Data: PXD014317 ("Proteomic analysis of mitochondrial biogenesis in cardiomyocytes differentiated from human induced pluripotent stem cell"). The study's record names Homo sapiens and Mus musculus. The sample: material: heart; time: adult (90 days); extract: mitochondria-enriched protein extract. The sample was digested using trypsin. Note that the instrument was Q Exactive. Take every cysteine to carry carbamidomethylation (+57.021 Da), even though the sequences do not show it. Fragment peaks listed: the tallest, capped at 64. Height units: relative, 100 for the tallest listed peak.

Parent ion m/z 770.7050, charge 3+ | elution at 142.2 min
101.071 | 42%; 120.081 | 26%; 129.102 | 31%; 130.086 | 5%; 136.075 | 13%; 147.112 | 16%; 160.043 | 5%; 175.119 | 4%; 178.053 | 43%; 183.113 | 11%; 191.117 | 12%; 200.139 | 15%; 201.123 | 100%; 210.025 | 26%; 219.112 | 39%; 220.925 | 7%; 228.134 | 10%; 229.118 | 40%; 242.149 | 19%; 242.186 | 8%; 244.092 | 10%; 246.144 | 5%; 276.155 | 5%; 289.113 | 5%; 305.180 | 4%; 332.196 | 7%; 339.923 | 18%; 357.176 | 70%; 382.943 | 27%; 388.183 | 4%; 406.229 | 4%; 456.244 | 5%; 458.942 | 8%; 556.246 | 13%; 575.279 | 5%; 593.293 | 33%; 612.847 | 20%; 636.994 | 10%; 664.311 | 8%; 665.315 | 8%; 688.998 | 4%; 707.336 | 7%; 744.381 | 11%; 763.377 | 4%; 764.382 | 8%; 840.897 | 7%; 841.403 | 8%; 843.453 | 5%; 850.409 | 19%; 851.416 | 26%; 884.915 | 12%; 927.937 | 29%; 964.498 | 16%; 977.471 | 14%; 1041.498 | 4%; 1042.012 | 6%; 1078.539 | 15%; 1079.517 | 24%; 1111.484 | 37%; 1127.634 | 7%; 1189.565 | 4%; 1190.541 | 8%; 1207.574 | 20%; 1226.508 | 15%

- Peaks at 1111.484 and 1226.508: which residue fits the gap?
  The step is 115.024; aspartate (D) has residue mass 115.027 and matches it.

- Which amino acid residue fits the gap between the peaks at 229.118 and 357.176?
  The gap equals 128.058 and corresponds to glutamine (Q), which has a residue mass of 128.059.

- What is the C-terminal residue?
  K = lysine.

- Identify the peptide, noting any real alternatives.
  DIQVSSGGVLKDPCFNPGYEK (confident)

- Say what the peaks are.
  a2 (201.123) | b3 (357.176) | immonium Q (101.071) | b2 (229.118) | y9 (1111.484) | y5 (593.293) | y1-H2O (129.102) | y17++ (927.937) | immonium F (120.081) | IQ internal (242.149) | b16-H2O++ (850.409) | y1 (147.112) | y10 (1226.508) | QV-CO internal (200.139) | y18++ (977.471) | immonium Y (136.075) | y9++ (556.246) | QV internal (228.134) | LK internal (242.186) | y15++ isotope (841.403) | y6 (707.336) | y15++ (840.897) | y2 (276.155) | b4 (456.244) | SSGG internal (289.113) | y1-NH3 (130.086) | y5-H2O (575.279) | y19++ (1041.498)

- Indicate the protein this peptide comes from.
  Ectonucleoside triphosphate diphosphohydrolase 1 (Entpd1, P55772, Mus musculus), residues 268 to 288.